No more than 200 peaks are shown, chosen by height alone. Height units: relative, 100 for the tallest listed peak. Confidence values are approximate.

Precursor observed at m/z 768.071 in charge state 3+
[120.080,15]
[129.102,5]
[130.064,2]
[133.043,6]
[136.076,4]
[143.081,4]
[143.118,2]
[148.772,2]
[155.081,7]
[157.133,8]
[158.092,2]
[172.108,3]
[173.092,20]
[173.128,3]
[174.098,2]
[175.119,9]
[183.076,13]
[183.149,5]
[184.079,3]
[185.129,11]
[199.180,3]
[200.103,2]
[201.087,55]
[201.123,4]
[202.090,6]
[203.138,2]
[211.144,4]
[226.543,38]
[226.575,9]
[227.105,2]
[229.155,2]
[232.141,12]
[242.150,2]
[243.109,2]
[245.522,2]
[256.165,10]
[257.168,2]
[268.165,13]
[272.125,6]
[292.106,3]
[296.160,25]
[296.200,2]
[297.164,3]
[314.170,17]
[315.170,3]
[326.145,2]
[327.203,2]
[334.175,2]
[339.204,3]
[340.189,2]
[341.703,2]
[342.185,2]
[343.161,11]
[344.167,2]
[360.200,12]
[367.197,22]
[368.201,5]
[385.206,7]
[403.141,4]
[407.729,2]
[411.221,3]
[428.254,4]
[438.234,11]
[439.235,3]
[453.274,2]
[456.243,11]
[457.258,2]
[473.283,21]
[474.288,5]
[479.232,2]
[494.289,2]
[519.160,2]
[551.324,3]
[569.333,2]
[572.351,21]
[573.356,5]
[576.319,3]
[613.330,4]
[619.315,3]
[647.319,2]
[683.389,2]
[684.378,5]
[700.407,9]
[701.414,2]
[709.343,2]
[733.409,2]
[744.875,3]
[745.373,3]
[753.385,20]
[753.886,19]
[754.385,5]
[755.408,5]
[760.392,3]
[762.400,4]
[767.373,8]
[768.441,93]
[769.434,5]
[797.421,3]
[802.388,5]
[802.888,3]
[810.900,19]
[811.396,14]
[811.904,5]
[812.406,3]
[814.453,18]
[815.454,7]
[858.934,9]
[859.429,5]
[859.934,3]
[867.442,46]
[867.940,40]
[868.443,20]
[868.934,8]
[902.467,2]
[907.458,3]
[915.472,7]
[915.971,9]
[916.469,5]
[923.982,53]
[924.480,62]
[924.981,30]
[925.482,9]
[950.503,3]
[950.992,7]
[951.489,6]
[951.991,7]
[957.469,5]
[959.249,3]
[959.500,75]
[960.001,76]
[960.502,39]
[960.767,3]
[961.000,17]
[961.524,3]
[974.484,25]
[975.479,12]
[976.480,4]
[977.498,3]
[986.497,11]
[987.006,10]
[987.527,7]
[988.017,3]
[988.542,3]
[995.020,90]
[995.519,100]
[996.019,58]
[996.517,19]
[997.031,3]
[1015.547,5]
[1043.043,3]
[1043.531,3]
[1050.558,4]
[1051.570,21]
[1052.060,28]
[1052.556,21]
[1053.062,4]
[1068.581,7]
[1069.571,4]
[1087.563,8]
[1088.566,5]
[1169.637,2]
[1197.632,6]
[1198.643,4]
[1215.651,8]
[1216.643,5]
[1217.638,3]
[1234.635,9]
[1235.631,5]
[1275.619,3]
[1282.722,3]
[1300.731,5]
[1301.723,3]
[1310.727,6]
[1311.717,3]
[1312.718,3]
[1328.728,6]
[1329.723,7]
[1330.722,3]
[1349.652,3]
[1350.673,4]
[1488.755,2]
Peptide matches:
#1 Q(deam)AIAALIDRDFIC(cam)NQVLQGR (weak, 50%)
#2 Q(deam)ALAALIDRDFIC(cam)NQVLQGR (weak, 50%)
These differ only by I and L, which have the same mass.
Fragment assignments (first sequence): y1 175.119 | y2 232.141 | y3 360.200 | y4 473.283 | y5 572.351 | y6 700.407 | y7 814.453 | y7++ 407.729 | y8 974.484 | y9 1087.563 | y10 1234.635 | y11 1349.652 | y12++ 753.385 | y13++ 810.900 | y14++ 867.442 | y15++ 923.982 | y16++ 959.500 | y17++ 995.020 | y18++ 1051.570 | b2 201.087 | b3 314.170 | b4 385.206 | b5 456.243 | b6 569.333 | b10 1068.581 | b11 1215.651 | b12 1328.728 | b13 1488.755 | b13++ 744.875 | b16++ 915.472 | y1-NH3 158.092 | y6-NH3 683.389 | y7-NH3 797.421 | y8-NH3 957.469 | y8-NH3++ 479.232 | y13-NH3++ 802.388 | y14-NH3++ 858.934 | y16-H2O++ 950.503 | y16-NH3++ 950.992 | y17-NH3++ 986.497 | y18-NH3++ 1043.043 | b2-H2O 183.076 | b3-H2O 296.160 | b4-H2O 367.197 | b5-H2O 438.234 | b6-H2O 551.324 | b10-H2O 1050.558 | b11-H2O 1197.632 | b12-H2O 1310.727 | a2 173.092 | a12 1300.731 | precursor-NH3+++ 762.400 | AA internal 143.081 | AI-CO internal 157.133 | AI internal 185.129 | LQ internal 242.150 | NQ internal 243.109 | AIA internal 256.165 | AIAA internal 327.203 | C(cam)NQ internal 403.141 | F immonium 120.080 | C(cam) immonium 133.043 | b2-H2O iso1 184.079 | b2 iso1 202.090 | AIA internal iso1 257.168 | b3-H2O iso1 297.164 | b3 iso1 315.170 | b4-H2O iso1 368.201 | b5-H2O iso1 439.235 | y4 iso1 474.288 | y5 iso1 573.356 | y6 iso1 701.414 | b13++ iso1 745.373 | y12++ iso1 753.886 | y12++ iso2 754.385 | y13-NH3++ iso1 802.888 | y13++ iso1 811.396 | y13++ iso2 811.904 | y13++ iso3 812.406 | y7 iso1 815.454 | y14-NH3++ iso1 859.429 | y14-NH3++ iso2 859.934 | y14++ iso1 867.940 | y14++ iso2 868.443 | b16++ iso1 915.971 | b16++ iso2 916.469 | y15++ iso1 924.480 | y15++ iso2 924.981 | y15++ iso3 925.482 | y16-NH3++ iso1 951.489 | y16-NH3++ iso2 951.991 | y16++ iso1 960.001 | y16++ iso2 960.502 | y16++ iso3 961.000 | y8 iso1 975.479 | y8 iso2 976.480 | y17-NH3++ iso1 987.006 | y17++ iso1 995.519 | y17++ iso2 996.019 | y17++ iso3 996.517 | y9 iso1 1088.566 | b11-H2O iso1 1198.643 | y10 iso1 1235.631 | b12 iso1 1329.723 | b12 iso2 1330.722

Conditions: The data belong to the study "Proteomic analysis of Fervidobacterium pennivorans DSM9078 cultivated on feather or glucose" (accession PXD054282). Sample origin: Fervidobacterium pennivorans DSM 9078. The sample: strain: DSM 9078; genome: CP003260. Protein cleavage by trypsin. The mass spectrometer was Orbitrap Exploris 480.